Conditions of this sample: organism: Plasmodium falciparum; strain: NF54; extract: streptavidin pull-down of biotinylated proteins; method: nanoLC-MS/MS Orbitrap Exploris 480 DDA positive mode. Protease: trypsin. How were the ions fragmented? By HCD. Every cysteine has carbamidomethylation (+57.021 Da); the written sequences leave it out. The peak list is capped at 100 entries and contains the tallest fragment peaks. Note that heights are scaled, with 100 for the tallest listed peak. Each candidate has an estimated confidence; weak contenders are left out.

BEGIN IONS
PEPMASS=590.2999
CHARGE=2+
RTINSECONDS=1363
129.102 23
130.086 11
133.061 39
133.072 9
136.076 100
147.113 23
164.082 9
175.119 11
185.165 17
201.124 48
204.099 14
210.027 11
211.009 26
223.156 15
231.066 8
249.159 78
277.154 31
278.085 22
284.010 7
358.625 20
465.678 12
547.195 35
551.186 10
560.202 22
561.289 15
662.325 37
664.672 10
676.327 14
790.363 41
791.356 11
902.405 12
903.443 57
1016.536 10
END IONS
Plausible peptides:
1. YLINDGEEVK 0.99
Elemental formula: C52H82N12O19
Calculated monoisotopic mass: 1178.5819 Da
Explained intensity: 50%
Cleavages seen: 6 of 9
Order not fixed by the main ion series: N4-D5, E7-V9
Annotation:
147.113 y1
561.289 y5
790.363 y7
903.443 y8
1016.536 y9
277.154 b2
676.327 b6
129.102 y1-H2O
130.086 y1-NH3
249.159 a2
136.076 Imm-Y